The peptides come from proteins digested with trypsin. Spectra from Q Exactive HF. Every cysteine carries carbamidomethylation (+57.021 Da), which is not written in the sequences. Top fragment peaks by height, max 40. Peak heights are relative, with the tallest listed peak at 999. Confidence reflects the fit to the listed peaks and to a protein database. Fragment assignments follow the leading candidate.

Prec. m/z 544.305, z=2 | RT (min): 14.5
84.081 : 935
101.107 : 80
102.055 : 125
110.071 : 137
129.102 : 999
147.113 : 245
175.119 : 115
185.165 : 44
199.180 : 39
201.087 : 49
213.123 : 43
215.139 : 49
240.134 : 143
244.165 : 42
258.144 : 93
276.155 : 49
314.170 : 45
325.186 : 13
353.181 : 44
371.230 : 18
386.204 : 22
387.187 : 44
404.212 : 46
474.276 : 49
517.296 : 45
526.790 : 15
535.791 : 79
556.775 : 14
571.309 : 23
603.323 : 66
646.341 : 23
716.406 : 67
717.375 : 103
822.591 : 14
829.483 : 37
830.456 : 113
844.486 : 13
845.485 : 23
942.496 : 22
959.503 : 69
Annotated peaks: 84.081 Imm-K-NH3; 101.107 a(1); 102.055 Imm-E; 129.102 y(1)-H2O; 147.113 y(1); 213.123 b(4)-NH3++; 240.134 b(2)-H2O; 258.144 b(2); 276.155 y(2); 314.170 int. EIA; 371.230 b(3); 386.204 y(3)-H2O; 387.187 y(3)-NH3; 404.212 y(3); 517.296 y(4); 535.791 precursor-NH3++; 571.309 b(5); 646.341 y(5); 717.375 y(6); 830.456 y(7); 959.503 y(8)
Rank 1: KEIAEIQEK
Posterior probability: 99%
Calculated mass: 1086.5921 Da | Intensity explained: 80% | Bond coverage: 8 of 8 | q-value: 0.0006 | Order not fixed by the main ion series: none